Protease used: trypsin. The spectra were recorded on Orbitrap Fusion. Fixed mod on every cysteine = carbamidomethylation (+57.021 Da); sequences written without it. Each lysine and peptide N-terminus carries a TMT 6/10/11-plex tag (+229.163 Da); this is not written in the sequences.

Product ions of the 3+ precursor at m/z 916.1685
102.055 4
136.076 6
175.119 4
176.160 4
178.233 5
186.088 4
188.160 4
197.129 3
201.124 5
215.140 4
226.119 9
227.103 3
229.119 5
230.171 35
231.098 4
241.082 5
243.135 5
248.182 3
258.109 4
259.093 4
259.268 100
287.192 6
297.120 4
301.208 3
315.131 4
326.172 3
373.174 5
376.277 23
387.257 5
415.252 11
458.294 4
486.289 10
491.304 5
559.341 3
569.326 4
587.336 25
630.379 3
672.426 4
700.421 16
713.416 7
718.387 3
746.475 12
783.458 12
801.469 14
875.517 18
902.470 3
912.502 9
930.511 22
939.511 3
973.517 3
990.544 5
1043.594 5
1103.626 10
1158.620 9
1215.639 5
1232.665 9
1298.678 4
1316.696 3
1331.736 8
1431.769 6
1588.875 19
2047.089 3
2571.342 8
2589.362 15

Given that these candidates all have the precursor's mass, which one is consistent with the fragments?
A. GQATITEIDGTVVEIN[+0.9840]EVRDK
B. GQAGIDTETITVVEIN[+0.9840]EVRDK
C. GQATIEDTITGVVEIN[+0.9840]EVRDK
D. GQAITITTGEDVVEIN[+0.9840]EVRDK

Final answer: A, GQATITEIDGTVVEIN[+0.9840]EVRDK. Per candidate, the matched b and y ions number 22 for A, 13 for B, 17 for C and 14 for D.

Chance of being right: 0.99
Annotated peaks:
y1	376.277
y2	491.304
y4	746.475
y5	875.517
y6	990.544
y7	1103.626
y8	1232.665
y9	1331.736
y12	1588.875
y15++	973.517
y16	2047.089
b1	287.192
b2	415.252
b3	486.289
b4	587.336
b5	700.421
b6	801.469
b7	930.511
b8	1043.594
b9	1158.620
b10	1215.639
b11	1316.696
y3-NH3	630.379
b4-H2O	569.326
b6-H2O	783.458
b7-H2O	912.502
b11-H2O	1298.678
a2	387.257
a3	458.294
a4	559.341
a5	672.426
internal TI-H2O	197.129
internal TV	201.124
internal TI	215.140
internal ID	229.119
internal TE	231.098
internal EI	243.135
internal DGTV	373.174
imm E	102.055
intact tag	230.171